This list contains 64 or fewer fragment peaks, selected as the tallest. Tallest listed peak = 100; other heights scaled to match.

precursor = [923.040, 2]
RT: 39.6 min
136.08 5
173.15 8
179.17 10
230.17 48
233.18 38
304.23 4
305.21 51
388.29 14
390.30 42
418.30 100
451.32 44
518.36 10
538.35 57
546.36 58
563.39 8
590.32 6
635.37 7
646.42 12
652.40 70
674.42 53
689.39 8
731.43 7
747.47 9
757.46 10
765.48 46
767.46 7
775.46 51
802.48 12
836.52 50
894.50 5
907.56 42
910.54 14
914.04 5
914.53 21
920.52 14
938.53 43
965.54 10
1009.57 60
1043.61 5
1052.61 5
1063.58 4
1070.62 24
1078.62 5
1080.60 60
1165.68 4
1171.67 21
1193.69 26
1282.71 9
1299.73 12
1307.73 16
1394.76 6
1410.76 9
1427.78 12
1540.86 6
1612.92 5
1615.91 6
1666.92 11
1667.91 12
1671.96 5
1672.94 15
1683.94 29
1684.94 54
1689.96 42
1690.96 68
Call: (tmtpro)-LQQTYAALNSK(tmtpro)
Match confidence: 99%
Mods: a TMTpro tag on the N-terminus and a TMTpro tag on K11
Elemental formula: C70[13C]14H139N17[15N]4O24
Monoisotopic mass: 1844.0653 Da
From protein: Ras GTPase-activating-like protein IQGAP1 (IQGAP1, P46940)
Protein positions: 1506-1516
Species: Homo sapiens
Order not shown by the fragments: none
Matched peaks: [(451.32, "y1"), (538.35, "y2"), (652.40, "y3"), (765.48, "y4"), (836.52, "y5"), (907.56, "y6"), (1070.62, "y7"), (1171.67, "y8"), (1299.73, "y9"), (1427.78, "y10"), (418.30, "b1"), (546.36, "b2"), (674.42, "b3"), (775.46, "b4"), (938.53, "b5"), (1009.57, "b6"), (1080.60, "b7"), (1193.69, "b8"), (1307.73, "b9"), (1394.76, "b10"), (635.37, "y3-NH3"), (747.47, "y4-H2O"), (1052.61, "y7-H2O"), (1282.71, "y9-NH3"), (1410.76, "y10-NH3"), (757.46, "b4-H2O"), (920.52, "b5-H2O"), (1063.58, "b7-NH3"), (390.30, "a1"), (518.36, "a2"), (646.42, "a3"), (914.04, "parent-H2O^2"), (914.53, "parent-NH3^2"), (136.08, "imm. Y"), (305.21, "whole tag")]

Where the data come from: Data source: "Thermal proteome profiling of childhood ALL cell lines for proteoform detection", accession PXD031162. Species: Homo sapiens. Experimental condition: material: cells; health: childhood B cell precursor acute lymphoblastic leukemia; extract: soluble protein after heat treatment; fraction: 56. The proteins were cleaved with trypsin. Acquisition: HCD on Q Exactive HF.